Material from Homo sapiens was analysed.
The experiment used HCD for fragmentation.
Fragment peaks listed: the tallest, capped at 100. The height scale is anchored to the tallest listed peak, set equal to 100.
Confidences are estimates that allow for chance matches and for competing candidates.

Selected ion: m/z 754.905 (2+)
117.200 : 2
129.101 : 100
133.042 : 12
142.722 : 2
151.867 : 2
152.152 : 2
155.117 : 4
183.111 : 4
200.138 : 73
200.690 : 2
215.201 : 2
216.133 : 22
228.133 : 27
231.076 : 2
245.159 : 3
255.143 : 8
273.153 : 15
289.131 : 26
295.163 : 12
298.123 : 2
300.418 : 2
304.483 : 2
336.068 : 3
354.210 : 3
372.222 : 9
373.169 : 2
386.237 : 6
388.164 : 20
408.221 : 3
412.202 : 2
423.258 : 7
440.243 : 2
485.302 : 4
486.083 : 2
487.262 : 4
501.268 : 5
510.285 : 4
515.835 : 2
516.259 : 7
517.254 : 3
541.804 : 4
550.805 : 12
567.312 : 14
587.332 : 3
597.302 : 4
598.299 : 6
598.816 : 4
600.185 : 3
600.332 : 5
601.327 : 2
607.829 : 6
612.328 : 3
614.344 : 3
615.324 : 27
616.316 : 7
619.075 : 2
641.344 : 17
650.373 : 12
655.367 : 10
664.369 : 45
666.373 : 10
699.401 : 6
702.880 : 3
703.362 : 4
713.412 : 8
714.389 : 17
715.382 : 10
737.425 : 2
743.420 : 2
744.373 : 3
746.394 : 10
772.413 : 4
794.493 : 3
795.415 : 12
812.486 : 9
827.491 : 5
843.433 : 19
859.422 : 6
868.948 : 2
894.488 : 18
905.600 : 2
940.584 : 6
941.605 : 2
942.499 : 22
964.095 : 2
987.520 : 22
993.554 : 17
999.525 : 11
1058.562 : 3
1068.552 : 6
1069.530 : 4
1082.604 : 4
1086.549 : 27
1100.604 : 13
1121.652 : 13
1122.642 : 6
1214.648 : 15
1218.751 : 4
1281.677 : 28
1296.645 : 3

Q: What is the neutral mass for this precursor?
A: Evaluating 2 × (m/z − 1.00728) gives 1507.795 Da.

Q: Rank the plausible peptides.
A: NIC(+57.02)KVVEVGSKIY
Probability: 90%
Alternative assignments: none

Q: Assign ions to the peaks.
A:
- 200.14: a(2)
- 664.37: b(12)^2
- 1281.68: y(11)
- 228.13: b(2)
- 615.32: b(5)
- 1086.55: b(10)
- 289.13: C(+57.02)K internal
- 216.13: SK internal
- 942.50: b(8)
- 388.16: b(3)
- 843.43: b(7)
- 894.49: y(8)
- 714.39: b(6)
- 993.55: y(9)
- 641.34: y(11)^2
- 273.15: GSK internal
- 1214.65: b(11)
- 567.31: y(5)
- 1121.65: y(10)
- 133.04: immonium C(cam)
- 795.42: y(7)
- 295.16: y(2)
- 999.53: b(9)
- 746.39: parent-17^2
- 655.37: b(12)-18^2
- 666.37: y(6)
- 372.22: VGSK internal
- 255.14: GSK-18 internal
- 423.26: y(3)
- 516.26: b(4)
- 1068.55: b(10)-18
- 607.83: b(11)^2
- 386.24: GSKI internal
- 598.30: b(5)-17
- 598.82: b(11)-18^2
- 510.29: y(4)
- 1069.53: b(10)-17
- 1058.56: a(10)
- 587.33: a(5)
- 373.17: EVGS internal

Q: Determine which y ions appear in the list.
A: y2, y3, y4, y5, y6, y7, y8, y9, y10 and y11.

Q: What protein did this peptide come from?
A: Pyruvate kinase PKM (PKM, P14618), residues 163 to 175.

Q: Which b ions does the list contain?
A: b2, b3, b4, b5, b6, b7, b8, b9, b10, b11 and b12.

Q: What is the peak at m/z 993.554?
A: mz=993.554; ion=y(9); description=the last 9 residues (VVEVGSKIY), charge 1+